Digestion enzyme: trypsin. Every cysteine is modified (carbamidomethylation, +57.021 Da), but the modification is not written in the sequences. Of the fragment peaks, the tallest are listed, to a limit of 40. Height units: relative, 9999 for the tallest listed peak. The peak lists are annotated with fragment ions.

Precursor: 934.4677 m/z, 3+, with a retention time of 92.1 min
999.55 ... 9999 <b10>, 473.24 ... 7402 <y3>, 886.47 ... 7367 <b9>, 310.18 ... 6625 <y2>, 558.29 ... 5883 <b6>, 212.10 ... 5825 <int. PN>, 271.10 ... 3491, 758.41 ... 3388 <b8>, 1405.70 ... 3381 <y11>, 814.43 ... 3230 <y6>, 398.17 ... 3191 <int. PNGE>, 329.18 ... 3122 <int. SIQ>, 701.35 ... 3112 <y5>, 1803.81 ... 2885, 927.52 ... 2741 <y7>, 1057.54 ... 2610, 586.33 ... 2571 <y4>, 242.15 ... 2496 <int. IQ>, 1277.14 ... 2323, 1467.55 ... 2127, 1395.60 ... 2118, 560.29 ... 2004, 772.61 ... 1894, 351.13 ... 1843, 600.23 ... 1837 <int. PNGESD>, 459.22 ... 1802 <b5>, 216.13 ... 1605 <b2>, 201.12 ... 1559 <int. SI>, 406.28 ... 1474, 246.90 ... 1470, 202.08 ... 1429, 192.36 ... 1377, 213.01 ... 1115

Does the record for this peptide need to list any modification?
None to report.

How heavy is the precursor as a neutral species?
2800.381 Da, where the mass equals 3 times (m/z − 1.00728).

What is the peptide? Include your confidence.
SKGDAVSIQLPNGESDFEILDIYYK
Certainty: confident, 99%